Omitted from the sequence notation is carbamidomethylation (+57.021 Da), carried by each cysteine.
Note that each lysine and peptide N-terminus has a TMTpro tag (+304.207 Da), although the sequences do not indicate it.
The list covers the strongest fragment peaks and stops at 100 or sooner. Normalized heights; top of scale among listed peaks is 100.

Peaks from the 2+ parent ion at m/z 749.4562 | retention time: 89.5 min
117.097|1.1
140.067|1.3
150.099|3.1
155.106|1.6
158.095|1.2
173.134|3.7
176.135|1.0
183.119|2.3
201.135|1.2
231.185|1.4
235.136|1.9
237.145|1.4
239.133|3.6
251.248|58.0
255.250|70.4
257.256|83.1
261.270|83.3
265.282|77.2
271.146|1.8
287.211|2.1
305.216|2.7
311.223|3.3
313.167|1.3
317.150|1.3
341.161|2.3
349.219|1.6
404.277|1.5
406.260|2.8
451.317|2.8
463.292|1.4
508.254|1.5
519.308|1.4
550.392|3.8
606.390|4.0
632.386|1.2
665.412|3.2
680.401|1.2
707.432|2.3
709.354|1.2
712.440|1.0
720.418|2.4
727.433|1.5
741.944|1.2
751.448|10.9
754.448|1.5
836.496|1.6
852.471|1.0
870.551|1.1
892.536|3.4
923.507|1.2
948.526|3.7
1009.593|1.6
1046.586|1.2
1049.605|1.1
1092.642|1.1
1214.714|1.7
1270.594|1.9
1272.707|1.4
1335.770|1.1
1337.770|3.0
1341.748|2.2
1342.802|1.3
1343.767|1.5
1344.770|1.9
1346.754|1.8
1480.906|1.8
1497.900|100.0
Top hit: TVTGGLDVK
Probability correct: 0.90
Other possibilities: -
Mass error: -5.4 ppm | Matched intensity: 20% | Bond coverage: 6 of 8 | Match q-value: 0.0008 | Protein's organism: Cricetulus griseus | Order not shown by the fragments: V2-T3
Identified fragments: b1 406.26, y1 451.32, y3 665.41, b5 720.42, y6 892.54, b7 948.53, y8 1092.64, precursor 1497.90

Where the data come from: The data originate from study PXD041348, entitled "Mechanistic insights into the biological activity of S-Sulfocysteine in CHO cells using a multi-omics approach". Sample organism: Cricetulus griseus. Conditions of this sample: run type: fraction series; strain: CHO-K1 GS; material: cells; extract: tryptic peptides, high pH reversed-phase fraction; fraction: fraction 3. Digestion: trypsin. Spectra were acquired on timsTOF Pro.